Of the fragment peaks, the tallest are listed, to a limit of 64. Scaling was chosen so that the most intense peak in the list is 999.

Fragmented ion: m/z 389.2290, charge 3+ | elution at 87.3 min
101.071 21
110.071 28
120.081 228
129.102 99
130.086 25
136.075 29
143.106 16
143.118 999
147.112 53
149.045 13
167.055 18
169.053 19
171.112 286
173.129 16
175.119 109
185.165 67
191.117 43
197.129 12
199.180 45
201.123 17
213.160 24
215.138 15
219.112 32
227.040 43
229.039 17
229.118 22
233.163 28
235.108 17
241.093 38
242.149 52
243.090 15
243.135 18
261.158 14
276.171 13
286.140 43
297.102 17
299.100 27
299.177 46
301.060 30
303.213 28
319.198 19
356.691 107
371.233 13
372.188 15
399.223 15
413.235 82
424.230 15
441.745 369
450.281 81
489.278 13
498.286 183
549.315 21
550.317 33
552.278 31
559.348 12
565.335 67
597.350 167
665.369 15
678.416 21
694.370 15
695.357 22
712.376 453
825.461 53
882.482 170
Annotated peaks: 175.119 y1 +R, 303.213 y2 +K, 450.281 y3 +F, 597.350 y4 +F, 299.177 y4(2+), 712.376 y5 +D, 356.691 y5(2+), 825.461 y6 +I, 413.235 y6(2+), 882.482 y7 +G, 441.745 y7(2+), 498.286 y8(2+) +L, 171.112 b2 +GL, 694.370 y5-H2O, 489.278 y8-H2O(2+), 143.118 a2, 201.123 int ID-CO, 229.118 int ID, 276.171 int FK, 286.140 int GID, 399.223 int LGID, 120.081 imm(F)
Hits:
1. GLLGIDFFKR, confident, 99%
Formula: C56H88N14O13
Cleavages seen: 8 of 9
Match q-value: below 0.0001
From protein: Probable endonuclease 4 (nfo, A0A139KWQ4)
Position in protein: 236-245
Organism: Bacteroides intestinalis
Precursor neutral mass: 1164.665 Da

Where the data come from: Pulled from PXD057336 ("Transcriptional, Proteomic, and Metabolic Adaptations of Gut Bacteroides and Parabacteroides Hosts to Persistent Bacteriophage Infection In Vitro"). Peptides were produced with trypsin as the protease. MS instrument: Orbitrap Exploris 480 | fragmentation: HCD.